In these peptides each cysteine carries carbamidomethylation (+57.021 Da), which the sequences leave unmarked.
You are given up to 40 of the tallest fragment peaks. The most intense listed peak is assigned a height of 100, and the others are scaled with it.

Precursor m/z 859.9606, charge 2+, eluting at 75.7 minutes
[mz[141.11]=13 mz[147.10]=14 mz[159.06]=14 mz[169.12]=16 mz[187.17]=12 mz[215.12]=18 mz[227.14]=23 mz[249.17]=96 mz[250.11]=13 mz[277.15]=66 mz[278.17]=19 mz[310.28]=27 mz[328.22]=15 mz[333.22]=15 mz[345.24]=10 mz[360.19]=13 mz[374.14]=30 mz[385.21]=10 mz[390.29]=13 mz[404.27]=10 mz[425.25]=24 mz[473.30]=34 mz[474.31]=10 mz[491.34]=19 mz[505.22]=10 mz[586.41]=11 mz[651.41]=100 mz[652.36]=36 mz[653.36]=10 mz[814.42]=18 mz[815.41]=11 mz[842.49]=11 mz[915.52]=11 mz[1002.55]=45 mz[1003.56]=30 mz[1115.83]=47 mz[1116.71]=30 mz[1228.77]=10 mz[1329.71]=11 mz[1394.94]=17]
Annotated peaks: {"147.10": "y1 +K", "278.17": "y2 +M", "425.25": "y3 +F", "651.41": "y5 +PE", "814.42": "y6 +Y", "915.52": "y7 +T", "1002.55": "y8 +S", "1115.83": "y9 +I", "1228.77": "y10 +L", "1329.71": "y11 +T", "277.15": "b2 +YI", "390.29": "b3 +L", "491.34": "b4 +T", "473.30": "b4-H2O", "586.41": "b5-H2O", "249.17": "a2", "474.31": "b4-H2O iso1", "652.36": "y5 iso1", "815.41": "y6 iso1", "1003.56": "y8 iso1", "1116.71": "y9 iso1"}
Likeliest peptide: YILTLISTYPEFMK (high, 99%)
Calculated monoisotopic mass: 1717.9001 Da; Share of listed intensity explained: 70%; Bond coverage: 11 of 13; Protein match: NAD-specific glutamate dehydrogenase (Tb09.160.4310, Q38EX6); Precursor neutral mass: 1717.907 Da; Residues the ladder does not order: Y1-I2, P10-E11

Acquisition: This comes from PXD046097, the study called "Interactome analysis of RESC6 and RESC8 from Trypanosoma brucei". Sample from Trypanosoma brucei. Sample details: strain: procyclic form 29-13; material: mitochondrial extract; extract: streptavidin pulldown of biotinylated proteins; genotype: RESC6-TurboID, RESC14 RNAi. The enzyme used for digestion was trypsin. Instrument used: Orbitrap Fusion Lumos. Fragmentation used: HCD. Fragment masses are of low resolution, good to about 0.5 m/z.